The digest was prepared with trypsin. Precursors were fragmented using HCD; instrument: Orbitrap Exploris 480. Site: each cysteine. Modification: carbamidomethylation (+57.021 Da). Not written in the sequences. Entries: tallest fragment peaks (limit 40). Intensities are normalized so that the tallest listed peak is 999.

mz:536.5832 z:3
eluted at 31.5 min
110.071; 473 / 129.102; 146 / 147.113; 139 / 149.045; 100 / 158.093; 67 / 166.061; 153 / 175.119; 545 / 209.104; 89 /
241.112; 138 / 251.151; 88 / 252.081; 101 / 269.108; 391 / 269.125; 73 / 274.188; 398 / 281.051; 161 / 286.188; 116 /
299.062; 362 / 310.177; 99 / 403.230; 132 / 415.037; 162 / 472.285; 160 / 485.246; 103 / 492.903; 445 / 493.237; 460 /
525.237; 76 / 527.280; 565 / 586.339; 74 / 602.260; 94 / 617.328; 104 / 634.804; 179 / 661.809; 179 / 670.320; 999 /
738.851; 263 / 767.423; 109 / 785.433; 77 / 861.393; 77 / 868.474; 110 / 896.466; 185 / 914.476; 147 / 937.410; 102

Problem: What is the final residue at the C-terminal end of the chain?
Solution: R, arginine.

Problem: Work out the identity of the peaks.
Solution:
110.07  imm H
158.09  y1-17
175.12  y1
209.10  int. HA
241.11  a2
269.11  b2
274.19  y2
403.23  y3
492.90  y12^3
493.24  y12^3 iso1
617.33  y5
634.80  y10^2
661.81  y11-17^2
670.32  y11^2
738.85  y12^2
861.39  y7

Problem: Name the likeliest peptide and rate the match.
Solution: MHANHREDVDEVR - confident, 99%